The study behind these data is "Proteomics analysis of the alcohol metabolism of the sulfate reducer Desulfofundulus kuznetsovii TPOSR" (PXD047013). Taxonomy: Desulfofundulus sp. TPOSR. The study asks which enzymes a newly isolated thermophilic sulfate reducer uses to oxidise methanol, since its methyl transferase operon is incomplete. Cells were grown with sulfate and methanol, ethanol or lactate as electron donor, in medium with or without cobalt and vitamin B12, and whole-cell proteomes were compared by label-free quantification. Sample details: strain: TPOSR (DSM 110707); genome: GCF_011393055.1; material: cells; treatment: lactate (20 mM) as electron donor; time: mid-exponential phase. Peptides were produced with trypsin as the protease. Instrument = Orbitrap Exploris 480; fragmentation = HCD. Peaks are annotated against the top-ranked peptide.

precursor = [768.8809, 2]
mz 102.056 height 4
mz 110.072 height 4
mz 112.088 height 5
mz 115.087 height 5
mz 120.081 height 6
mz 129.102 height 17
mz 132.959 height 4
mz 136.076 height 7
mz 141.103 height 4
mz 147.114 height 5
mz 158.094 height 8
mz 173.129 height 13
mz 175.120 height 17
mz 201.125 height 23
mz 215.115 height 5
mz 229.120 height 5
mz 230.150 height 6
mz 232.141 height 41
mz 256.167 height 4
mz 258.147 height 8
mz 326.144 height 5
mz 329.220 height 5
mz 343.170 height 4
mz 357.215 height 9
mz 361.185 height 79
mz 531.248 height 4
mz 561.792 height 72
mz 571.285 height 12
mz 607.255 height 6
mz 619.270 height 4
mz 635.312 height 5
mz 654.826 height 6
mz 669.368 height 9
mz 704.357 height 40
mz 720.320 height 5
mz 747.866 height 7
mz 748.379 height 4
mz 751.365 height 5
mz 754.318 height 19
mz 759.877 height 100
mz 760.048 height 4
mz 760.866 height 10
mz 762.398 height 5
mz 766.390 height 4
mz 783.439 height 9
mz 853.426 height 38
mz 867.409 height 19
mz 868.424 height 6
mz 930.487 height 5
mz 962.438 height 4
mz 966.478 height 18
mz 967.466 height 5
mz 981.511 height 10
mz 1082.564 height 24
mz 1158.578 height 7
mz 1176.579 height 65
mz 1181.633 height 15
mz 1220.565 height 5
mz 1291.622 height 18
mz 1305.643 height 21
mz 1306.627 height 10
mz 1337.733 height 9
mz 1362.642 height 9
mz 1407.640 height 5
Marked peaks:
y1 175.120
y2 232.141
y3 361.185
y5 607.255
y6 754.318
y7 867.409
y8 966.478
y9 2+ 561.792
y11 2+ 654.826
y12 2+ 704.357
b2 229.120
b5 571.285
b7 783.439
b10 1176.579
b12 1362.642
y1-NH3 158.094
y2-NH3 215.115
y3-H2O 343.170
y10-NH3 1220.565
y11-NH3 1291.622
b10-H2O 1158.578
a1 102.056
a2 201.125
prec-H2O 2+ 759.877
immonium R-NH3 112.088
immonium F 120.081
Likeliest peptide: EVADRVIFMDEGR
Confidence: confident, 99%
Modified residues: none
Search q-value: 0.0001
Source protein: Amino acid ABC transporter ATP-binding protein, PAAT family (TC 3.A.1.3.-) (SAMN02745219_03355, A0A1M6M7Z5)
Measured neutral mass: 1535.747 Da
Stretches of unproven order: A3-D4, M9-D10